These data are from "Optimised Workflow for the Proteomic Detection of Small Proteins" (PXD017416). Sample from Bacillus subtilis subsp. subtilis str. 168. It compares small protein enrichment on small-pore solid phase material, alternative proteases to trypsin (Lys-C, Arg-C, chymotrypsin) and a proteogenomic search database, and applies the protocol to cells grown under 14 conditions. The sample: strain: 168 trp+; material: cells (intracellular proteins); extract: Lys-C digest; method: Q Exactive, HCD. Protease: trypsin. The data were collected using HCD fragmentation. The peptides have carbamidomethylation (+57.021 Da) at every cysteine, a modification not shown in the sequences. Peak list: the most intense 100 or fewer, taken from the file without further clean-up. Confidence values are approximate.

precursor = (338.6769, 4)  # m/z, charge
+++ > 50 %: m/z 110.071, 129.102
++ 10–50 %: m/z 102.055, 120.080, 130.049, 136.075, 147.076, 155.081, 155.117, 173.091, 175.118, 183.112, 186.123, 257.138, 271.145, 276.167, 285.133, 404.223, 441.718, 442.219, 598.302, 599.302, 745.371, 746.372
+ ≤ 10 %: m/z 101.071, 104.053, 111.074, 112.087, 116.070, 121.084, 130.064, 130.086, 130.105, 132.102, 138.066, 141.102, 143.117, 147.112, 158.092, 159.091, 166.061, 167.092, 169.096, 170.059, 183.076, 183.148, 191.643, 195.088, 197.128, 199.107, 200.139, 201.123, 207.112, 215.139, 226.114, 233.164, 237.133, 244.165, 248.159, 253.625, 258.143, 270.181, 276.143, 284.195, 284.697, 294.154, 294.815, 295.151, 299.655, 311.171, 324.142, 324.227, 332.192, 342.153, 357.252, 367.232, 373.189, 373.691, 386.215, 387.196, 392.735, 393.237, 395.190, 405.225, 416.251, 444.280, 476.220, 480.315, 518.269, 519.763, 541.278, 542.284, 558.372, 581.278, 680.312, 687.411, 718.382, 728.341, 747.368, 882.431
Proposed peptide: LEAGVHFGHQTR
ID confidence: very high, 99%
Close rivals: none
Modifications: none | Precursor mass error: -0.6 ppm | Explained intensity: 46% | Backbone bonds with an ion: 8 of 11 | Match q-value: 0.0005 | From protein: Small ribosomal subunit protein uS2 (rpsB, P21464) | Position in protein: 10-21 | Organism: Bacillus subtilis | Observed mass: 1350.678 Da | Cleavage: one end was not made by the enzyme
Identified fragments:
- y1 +R, 175.12
- y2 +T, 276.17
- y3 +Q, 404.22
- y4 +H, 541.28
- y4²⁺, 271.15
- y5 +G, 598.30
- y5²⁺, 299.66
- y6 +F, 745.37
- y6²⁺, 373.19
- y7 +H, 882.43
- y7²⁺, 441.72
- y7³⁺, 294.82
- y9²⁺ +GV, 519.76
- y1-NH3, 158.09
- y3-H2O, 386.22
- y3-NH3, 387.20
- y5-NH3, 581.28
- y6-NH3, 728.34
- a2, 215.14
- GVH internal, 294.15
- HFG internal, 342.15
- imm Q, 101.07
- imm E, 102.06
- imm H, 110.07
- imm R-NH3, 112.09
- imm F, 120.08
- imm H M+1, 111.07
- imm F M+1, 121.08
- y7³⁺ M+1, 295.15
- y6²⁺ M+1, 373.69
- y3 M+1, 405.23
- y7²⁺ M+1, 442.22
- y4 M+1, 542.28
- y5 M+1, 599.30
- y6 M+1, 746.37